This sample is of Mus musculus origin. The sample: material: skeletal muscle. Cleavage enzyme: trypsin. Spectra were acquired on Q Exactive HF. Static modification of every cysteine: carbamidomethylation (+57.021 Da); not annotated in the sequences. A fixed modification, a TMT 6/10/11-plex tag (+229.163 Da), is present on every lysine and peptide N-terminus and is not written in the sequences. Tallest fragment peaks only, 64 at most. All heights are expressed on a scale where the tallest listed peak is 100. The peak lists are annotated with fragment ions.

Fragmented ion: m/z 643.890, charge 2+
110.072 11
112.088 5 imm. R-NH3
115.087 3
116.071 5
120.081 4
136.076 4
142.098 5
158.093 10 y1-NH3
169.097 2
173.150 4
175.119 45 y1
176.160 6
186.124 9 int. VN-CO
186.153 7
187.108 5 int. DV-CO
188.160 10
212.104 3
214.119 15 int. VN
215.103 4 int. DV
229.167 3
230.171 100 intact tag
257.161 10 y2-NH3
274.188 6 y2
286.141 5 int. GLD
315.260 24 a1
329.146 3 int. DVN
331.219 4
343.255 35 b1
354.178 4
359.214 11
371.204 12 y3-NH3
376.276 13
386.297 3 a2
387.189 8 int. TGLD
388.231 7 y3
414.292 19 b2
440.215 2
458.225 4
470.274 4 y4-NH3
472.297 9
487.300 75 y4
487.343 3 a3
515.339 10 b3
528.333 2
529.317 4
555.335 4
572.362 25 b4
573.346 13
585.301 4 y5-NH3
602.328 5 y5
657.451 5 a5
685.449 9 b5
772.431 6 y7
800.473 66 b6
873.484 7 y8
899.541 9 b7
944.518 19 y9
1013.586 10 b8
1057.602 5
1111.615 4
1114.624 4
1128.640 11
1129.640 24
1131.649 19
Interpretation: LATGLDVNVR (secure)
Theoretical neutral mass: 1285.7557 Da
Protein match: Ubiquitin carboxyl-terminal hydrolase MINDY-1 (Mindy1, Q76LS9)
Location: 204-213
Organism: Mus musculus
Observed mass: 1285.765 Da
Residues the ladder does not order: none